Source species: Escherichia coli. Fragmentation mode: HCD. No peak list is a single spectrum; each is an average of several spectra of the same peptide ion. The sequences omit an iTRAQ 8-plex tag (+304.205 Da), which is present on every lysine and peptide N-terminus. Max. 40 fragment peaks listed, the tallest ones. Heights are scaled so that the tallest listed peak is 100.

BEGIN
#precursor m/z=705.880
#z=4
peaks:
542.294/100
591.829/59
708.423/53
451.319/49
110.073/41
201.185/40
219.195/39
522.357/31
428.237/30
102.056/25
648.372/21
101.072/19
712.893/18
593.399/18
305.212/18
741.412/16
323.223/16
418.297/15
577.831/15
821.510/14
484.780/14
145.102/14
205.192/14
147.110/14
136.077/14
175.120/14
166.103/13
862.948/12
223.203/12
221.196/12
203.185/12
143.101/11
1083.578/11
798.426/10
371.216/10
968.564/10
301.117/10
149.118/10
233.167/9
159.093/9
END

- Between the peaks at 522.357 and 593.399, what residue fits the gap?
  Observed difference: 71.042. Matching residue: alanine (A). Residue mass: 71.037.

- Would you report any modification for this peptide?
  Yes. Modification entry: deamidation on N17.

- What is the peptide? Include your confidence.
  1. LGEHNIDVLEGNEQFIN(deam)AAK - 0.99

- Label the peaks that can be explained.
  y1 451.319
y2 522.357
y3 593.399
y4 708.423
y5 821.510
b1 418.297
b4 2+ 371.216
b5 2+ 428.237
b6 2+ 484.780
b7 1083.578
b7 2+ 542.294
b8 2+ 591.829
b9 2+ 648.372
b10 2+ 712.893
b12 2+ 798.426
b13 2+ 862.948
int(EGN) 301.117
imm Q 101.072
imm E 102.056
imm H 110.073
cleaved tag 305.212

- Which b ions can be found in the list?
  b1, b4, b5, b6, b7, b8, b9, b10, b12 and b13.